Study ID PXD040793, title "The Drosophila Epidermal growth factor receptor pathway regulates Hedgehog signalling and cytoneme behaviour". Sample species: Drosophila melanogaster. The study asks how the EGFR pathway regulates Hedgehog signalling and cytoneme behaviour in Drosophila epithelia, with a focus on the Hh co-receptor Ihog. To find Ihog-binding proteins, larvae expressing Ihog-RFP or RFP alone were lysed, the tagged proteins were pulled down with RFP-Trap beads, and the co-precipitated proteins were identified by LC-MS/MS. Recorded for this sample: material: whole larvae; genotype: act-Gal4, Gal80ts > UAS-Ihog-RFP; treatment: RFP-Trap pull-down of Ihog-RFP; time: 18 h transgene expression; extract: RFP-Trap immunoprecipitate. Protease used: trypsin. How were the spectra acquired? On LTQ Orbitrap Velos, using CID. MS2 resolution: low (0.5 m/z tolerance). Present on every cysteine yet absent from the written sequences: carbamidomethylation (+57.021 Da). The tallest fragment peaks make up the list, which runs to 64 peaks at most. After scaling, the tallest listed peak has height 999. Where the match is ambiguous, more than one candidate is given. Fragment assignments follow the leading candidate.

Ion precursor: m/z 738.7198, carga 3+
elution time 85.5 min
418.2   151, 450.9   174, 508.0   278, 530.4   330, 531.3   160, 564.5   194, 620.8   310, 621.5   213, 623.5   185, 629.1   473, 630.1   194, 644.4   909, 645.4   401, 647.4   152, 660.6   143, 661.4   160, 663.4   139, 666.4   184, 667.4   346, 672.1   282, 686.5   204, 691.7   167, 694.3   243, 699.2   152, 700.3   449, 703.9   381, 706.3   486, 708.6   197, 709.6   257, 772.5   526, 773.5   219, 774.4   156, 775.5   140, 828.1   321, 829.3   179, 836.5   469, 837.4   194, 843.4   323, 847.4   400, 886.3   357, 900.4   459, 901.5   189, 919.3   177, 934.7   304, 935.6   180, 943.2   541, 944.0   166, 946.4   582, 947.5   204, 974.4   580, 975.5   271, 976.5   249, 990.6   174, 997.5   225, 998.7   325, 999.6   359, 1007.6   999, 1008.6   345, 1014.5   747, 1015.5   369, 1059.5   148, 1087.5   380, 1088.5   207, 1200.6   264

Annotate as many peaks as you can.
450.9 y8^2, 508.0 y9^2, 530.4 y4, 564.5 y10^2, 620.8 y11^2, 629.1 y16^3, 644.4 y5, 645.4 y5 13C, 686.5 b12^2, 772.5 y6, 773.5 y6 13C, 836.5 y14^2, 843.4 y7, 886.3 y15^2, 900.4 y8, 901.5 y8 13C, 943.2 y16^2, 974.4 b8, 975.5 b8 13C, 1007.6 y17^2, 1014.5 y9, 1015.5 y9 13C, 1087.5 b9, 1088.5 b9 13C, 1200.6 b10

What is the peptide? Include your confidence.
SLENVCRDLINGAKNQNLR
Est. probability: 99%
Next best: -

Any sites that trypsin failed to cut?
Uncut after R7 and K14; total 2.

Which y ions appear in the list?
y4, y5, y6, y7, y8, y9, y10, y11, y14, y15, y16 and y17.

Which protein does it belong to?
Small ribosomal subunit protein uS10 (RpS20, P55828), residues 33 to 51.

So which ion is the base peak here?
The ion at m/z 1007.6 is y17^2, corresponding to the last 17 residues (ENVCRDLINGAKNQNLR), charge 2+.